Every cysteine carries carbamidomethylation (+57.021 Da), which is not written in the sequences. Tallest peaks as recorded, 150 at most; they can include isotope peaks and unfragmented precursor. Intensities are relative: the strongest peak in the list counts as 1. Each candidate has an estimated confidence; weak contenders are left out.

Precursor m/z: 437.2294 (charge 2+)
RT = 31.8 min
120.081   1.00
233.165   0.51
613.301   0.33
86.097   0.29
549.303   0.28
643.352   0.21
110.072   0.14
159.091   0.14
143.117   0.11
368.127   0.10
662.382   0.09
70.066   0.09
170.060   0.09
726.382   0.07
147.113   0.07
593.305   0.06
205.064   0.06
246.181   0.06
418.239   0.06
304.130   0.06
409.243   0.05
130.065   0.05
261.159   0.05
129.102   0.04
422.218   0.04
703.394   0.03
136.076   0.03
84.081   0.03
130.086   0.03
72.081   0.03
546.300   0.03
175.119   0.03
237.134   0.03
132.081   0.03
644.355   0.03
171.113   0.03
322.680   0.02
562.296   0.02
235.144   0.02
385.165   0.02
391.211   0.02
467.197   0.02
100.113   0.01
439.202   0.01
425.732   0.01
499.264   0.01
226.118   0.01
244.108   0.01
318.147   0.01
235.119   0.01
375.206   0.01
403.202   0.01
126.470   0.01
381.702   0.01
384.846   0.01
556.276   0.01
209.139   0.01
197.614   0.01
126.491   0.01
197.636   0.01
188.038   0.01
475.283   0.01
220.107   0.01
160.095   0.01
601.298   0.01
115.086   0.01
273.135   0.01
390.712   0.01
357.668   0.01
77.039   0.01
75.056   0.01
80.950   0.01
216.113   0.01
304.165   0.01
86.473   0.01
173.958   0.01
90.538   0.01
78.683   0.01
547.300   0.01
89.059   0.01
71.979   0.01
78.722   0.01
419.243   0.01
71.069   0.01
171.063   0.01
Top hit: FLGM[Oxidation]YVK, probability 98%
Mods: oxidation on M4 | Molecular formula: C42H64N8O10S | Precursor mass error: -2.7 ppm | Measured neutral mass: 872.444 Da
Annotation: imm V 72.081 | imm K-NH3 84.081 | imm L/I 86.097 | imm F 120.081 | y1-H2O 129.102 | y1-NH3 130.086 | imm Y 136.076 | int LG-CO 143.117 | y1 147.113 | int LG 171.113 | int GM[Oxidation] 205.064 | a2 233.165 | y2 246.181 | b2 261.159 | int LGM[Oxidation] 318.147 | int GM[Oxidation]Y 368.127 | y3 409.243 | int GM[Oxidation]YV 467.197 | y5-CH4SO 549.303 | y4 556.276 | y5 613.301 | y6-CH4SO 662.382 | y6 726.382

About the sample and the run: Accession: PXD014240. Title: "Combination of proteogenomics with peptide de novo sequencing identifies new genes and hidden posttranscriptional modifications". The sample under study is from Sordaria macrospora. Sample details: strain: R19027 (wild type); genotype: wild type; genome: PRJNA391581; material: mycelium; time: 7 days; medium: BMM liquid medium; method: trypsin digestion, pH 8. Proteins were digested with trypsin.